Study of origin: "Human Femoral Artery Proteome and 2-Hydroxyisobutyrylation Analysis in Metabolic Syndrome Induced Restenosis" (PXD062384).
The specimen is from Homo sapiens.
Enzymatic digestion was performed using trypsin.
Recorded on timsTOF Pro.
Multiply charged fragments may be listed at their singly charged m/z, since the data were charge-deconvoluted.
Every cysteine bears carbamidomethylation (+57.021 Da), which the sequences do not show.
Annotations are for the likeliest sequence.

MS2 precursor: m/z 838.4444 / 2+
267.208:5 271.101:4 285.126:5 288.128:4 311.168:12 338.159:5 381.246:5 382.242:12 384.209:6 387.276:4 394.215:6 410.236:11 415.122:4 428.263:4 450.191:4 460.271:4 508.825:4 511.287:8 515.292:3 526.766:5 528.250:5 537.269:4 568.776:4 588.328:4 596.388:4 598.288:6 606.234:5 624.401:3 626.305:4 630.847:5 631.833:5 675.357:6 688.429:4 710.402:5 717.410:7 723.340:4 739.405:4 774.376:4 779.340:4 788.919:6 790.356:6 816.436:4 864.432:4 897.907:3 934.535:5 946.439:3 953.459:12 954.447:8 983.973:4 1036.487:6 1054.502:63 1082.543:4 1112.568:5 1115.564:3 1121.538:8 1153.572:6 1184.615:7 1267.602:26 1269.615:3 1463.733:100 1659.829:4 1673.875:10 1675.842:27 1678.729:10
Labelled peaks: 387.276 -> y3 | 511.287 -> int(PVNVT) | 568.776 -> y9-NH3^2 | 675.357 -> y5 | 788.919 -> y13^2 | 953.459 -> y7 | 1036.487 -> y8-H2O | 1054.502 -> y8 | 1153.572 -> y9 | 1267.602 -> y10 | 1463.733 -> y12
Peptide call: VLPVNVTDYCQLVR
How sure: 99%
Mods: only the fixed ones
Theoretical neutral mass: 1674.8763 Da
Precursor mass error: -1.2 ppm
Explained intensity: 45%
Bonds covered: 8 of 13
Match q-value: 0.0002
Taxon: Homo sapiens
Measured neutral mass: 1674.874 Da
Order not shown by the fragments: P3-V4, D8-Y9, C10-Q11, L12-R14